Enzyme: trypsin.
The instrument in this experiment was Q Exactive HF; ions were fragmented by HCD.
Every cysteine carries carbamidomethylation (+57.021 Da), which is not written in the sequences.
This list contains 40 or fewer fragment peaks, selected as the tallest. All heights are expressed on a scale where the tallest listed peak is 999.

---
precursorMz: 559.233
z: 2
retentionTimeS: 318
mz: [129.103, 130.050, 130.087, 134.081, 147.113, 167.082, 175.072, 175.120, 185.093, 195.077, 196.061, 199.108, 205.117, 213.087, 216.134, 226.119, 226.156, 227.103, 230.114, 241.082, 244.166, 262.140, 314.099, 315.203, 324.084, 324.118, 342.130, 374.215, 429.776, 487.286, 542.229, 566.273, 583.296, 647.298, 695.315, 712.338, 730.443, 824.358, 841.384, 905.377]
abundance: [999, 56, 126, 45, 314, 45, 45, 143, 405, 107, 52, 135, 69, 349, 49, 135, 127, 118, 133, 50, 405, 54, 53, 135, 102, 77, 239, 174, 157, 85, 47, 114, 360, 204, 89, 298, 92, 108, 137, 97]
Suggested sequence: DPEEGGM[+15.9949]RPN - low
Measured neutral mass: 1116.451 Da
Fragment assignments:
230.11: y2
647.30: y6
905.38: y8
213.09: b2
342.13: b3
583.30: y6-CH4SO
712.34: y7-CH4SO
841.38: y8-CH4SO
195.08: b2-H2O
324.12: b3-H2O
824.36: b8-CH4SO
185.09: a2